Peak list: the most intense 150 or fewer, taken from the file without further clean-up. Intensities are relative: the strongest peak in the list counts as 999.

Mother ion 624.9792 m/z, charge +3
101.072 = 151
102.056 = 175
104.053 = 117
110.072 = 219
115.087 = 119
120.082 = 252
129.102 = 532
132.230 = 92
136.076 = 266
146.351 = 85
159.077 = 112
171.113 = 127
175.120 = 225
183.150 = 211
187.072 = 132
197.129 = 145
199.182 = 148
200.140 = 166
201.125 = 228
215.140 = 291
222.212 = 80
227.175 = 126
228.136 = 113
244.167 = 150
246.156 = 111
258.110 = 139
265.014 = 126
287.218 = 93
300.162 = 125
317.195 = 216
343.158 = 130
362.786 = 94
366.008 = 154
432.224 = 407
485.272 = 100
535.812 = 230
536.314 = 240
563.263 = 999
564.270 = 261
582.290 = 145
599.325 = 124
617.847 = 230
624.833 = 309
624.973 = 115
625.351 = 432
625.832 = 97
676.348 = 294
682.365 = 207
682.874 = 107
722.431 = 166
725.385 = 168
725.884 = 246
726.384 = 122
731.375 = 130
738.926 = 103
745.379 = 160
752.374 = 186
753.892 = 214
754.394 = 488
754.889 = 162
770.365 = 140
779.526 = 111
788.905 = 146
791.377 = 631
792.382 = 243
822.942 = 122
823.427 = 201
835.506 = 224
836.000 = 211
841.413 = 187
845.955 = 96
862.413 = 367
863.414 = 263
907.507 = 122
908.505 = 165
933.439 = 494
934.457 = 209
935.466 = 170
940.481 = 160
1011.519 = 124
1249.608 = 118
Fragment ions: 175.120 is y1 +R, 246.156 is y2 +A, 317.195 is y3 +A, 432.224 is y4 +D, 563.263 is y5 +M, 676.348 is y6 +I, 791.377 is y7 +D, 862.413 is y8 +A, 933.439 is y9 +A, 582.290 is y18+++, 770.365 is b9, 841.413 is b10 +A, 940.481 is b11 +V, 1011.519 is b12 +A, 300.162 is y3-NH3, 752.374 is b9-H2O, 101.072 is a2, 258.110 is int(AGE), 102.056 is imm E, 104.053 is imm M, 564.270 is y5 isotope, 792.382 is y7 isotope, 863.414 is y8 isotope
Proposed peptides:
#1 GAGELPTGSAVAADIMDAAR (very strong)
Calculated mass: 1871.9047 Da; Precursor error: +5.9 ppm; Cleavages seen: 12 of 19; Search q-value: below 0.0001; Protein: Homoserine dehydrogenase (SAMN02745219_03400, A0A1M6MCQ2); Protein positions: 301-320; Neutral mass: 1871.916 Da; Order not shown by the fragments: G1-A2, G3-S9

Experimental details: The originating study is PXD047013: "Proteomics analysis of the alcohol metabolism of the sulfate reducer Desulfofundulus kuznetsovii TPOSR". Origin (species): Desulfofundulus sp. TPOSR. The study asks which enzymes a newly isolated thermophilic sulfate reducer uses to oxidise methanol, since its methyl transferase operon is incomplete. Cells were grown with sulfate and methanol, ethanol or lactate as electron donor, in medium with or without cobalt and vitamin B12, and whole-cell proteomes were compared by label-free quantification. Sample details: strain: TPOSR (DSM 110707); genome: GCF_011393055.1; material: cells; treatment: lactate (20 mM) as electron donor; time: mid-exponential phase. Digestion was done with trypsin. MS/MS on Orbitrap Exploris 480, fragmentation by HCD.